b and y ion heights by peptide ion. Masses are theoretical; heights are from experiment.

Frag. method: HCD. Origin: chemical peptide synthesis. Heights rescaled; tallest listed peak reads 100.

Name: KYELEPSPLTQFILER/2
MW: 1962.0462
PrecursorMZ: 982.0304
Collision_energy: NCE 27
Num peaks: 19
175.119 12 y1
292.166 9 b2
304.162 2 y2
417.246 6 y3
421.208 17 b3
534.292 15 b4
650.867 8 y11^2
663.335 71 b5
715.388 2 y12^2
760.388 3 b6
805.457 3 y6
847.420 13 b7
906.504 4 y7
917.983 5 y15^2
1057.556 3 b9
1116.641 16 y9
1203.673 6 y10
1300.726 100 y11
1429.769 12 y12

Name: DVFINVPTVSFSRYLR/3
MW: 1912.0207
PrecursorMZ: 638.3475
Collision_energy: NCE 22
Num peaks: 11
215.103 22 b2
362.171 30 b3
475.255 9 b4
589.298 3 b5
613.338 51 y10^2
662.872 16 y11^2
688.366 5 b6
719.894 100 y12^2
776.436 50 y13^2
841.468 1 y6
849.970 61 y14^2

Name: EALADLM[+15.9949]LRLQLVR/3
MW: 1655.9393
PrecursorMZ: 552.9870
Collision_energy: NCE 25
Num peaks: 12
175.119 1 y1
201.087 10 b2
314.171 3 b3
392.761 3 y6^2
449.303 6 y7^2
522.821 14 y8^2
579.363 36 y9^2
628.414 2 y5
636.876 94 y10^2
672.395 100 y11^2
728.937 34 y12^2
764.456 3 y13^2

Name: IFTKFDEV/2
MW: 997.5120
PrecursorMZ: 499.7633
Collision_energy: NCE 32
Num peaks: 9
118.086 58 y1
247.129 7 y2
261.160 27 b2
509.224 14 y4
637.319 33 y5
738.367 100 y6
752.398 7 b6
881.440 8 b7
885.435 56 y7

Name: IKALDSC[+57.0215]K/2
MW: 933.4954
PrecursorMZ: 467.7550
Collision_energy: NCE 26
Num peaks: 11
147.113 4 y1
242.186 14 b2
307.143 3 y2
313.223 4 b3
394.175 11 y3
411.213 39 y7^2
509.202 8 y4
541.334 3 b5
622.286 15 y5
693.324 100 y6
821.419 11 y7

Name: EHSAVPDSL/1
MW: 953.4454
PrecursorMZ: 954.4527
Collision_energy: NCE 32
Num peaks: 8
219.134 3 y2
267.109 86 b2
354.141 40 b3
425.178 100 b4
431.214 35 y4
524.246 79 b5
530.282 5 y5
825.410 3 y8

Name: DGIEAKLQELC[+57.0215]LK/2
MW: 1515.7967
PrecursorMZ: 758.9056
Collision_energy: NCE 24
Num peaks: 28
147.113 12 y1
260.197 11 y2
286.140 19 b3
415.182 17 b4
420.228 21 y3
486.219 20 b5
492.753 2 b9^2
516.299 6 y8^2
533.312 18 y4
549.295 3 b10^2
551.818 18 y9^2
614.314 9 b6
616.339 24 y10^2
629.311 5 b11^2
662.354 13 y5
672.881 9 y11^2
701.392 100 y12^2
727.398 18 b7
790.413 22 y6
855.457 8 b8
903.497 44 y7
984.500 13 b9
1031.592 21 y8
1097.584 10 b10
1102.629 22 y9
1231.672 16 y10
1257.614 9 b11
1370.698 8 b12

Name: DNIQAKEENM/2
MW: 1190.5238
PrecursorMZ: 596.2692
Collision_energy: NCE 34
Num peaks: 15
150.058 17 y1
230.077 100 b2
264.101 10 y2
343.161 17 b3
393.144 1 y3
471.220 4 b4
522.186 1 y4
542.257 5 b5
650.281 11 y5
721.319 22 y6
799.394 5 b7
849.377 13 y7
928.437 7 b8
962.461 4 y8
1042.480 3 b9

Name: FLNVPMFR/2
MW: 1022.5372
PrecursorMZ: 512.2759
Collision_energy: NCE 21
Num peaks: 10
175.119 2 y1
261.160 37 b2
375.203 34 b3
438.742 4 y7^2
453.228 3 y3
474.271 24 b4
550.281 100 y4
649.349 17 y5
763.392 92 y6
876.476 6 y7

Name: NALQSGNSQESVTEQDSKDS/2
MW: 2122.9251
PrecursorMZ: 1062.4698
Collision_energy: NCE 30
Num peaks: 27
186.087 57 b2
299.171 84 b3
349.172 20 y3
427.230 14 b4
436.204 36 y4
514.262 14 b5
551.231 37 y5
571.283 4 b6
679.289 33 y6
685.326 6 b7
772.358 10 b8
808.332 27 y7
900.417 5 b9
909.380 100 y8
913.388 6 y17^2
952.435 4 b18^2
969.930 8 y18^2
1008.448 20 y9
1029.460 5 b10
1095.480 43 y10
1224.523 25 y11
1352.581 9 y12
1439.613 20 y13
1553.656 5 y14
1610.678 19 y15
1697.710 30 y16
1825.768 6 y17

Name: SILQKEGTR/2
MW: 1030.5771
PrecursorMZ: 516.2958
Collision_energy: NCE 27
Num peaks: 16
175.119 23 y1
201.123 44 b2
295.666 1 y5^2
314.207 14 b3
333.188 14 y3
359.696 9 y6^2
416.238 100 y7^2
442.266 5 b4
462.231 25 y4
472.780 9 y8^2
570.361 2 b5
590.326 44 y5
699.404 6 b6
718.384 45 y6
756.425 3 b7
831.468 56 y7